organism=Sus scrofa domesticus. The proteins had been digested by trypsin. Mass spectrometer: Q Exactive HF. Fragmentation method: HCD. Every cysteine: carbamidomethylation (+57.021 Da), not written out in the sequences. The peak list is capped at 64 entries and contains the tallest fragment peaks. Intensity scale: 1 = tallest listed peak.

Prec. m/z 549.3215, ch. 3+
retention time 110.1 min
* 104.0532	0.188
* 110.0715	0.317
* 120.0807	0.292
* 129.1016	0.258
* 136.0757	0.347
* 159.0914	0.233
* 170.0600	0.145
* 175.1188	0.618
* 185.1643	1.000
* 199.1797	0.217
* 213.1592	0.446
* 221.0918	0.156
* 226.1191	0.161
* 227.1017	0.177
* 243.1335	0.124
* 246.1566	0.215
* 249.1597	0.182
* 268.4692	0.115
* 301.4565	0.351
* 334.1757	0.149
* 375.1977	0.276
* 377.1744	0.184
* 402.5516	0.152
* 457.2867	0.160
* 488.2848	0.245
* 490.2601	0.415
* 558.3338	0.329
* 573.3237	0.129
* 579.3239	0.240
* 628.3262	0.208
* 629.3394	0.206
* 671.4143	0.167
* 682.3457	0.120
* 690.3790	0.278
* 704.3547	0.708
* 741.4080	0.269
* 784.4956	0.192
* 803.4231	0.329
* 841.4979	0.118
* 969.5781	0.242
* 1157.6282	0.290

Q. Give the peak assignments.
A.
* 175.1188 = y1+
* 457.2867 = y4+
* 558.3338 = y5+
* 671.4143 = y6+
* 784.4956 = y7+
* 969.5781 = y9+
* 1157.6282 = y11+
* 579.3239 = y11++
* 213.1592 = b2+
* 185.1643 = a2+
* 334.1757 = internal IYG
* 104.0532 = imm. M
* 136.0757 = imm. Y

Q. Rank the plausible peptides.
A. VIIYGMANLLTGPKR [almost certain, 99%]

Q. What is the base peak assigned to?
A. The peak at m/z 185.1643 is assigned to a2+, which represents the first 2 residues (VI), charge 1+, minus CO.

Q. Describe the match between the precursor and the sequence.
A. Using the theoretical m/z of 549.3201, one obtains an error of +2.5 ppm.

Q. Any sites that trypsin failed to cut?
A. 1, located after K14.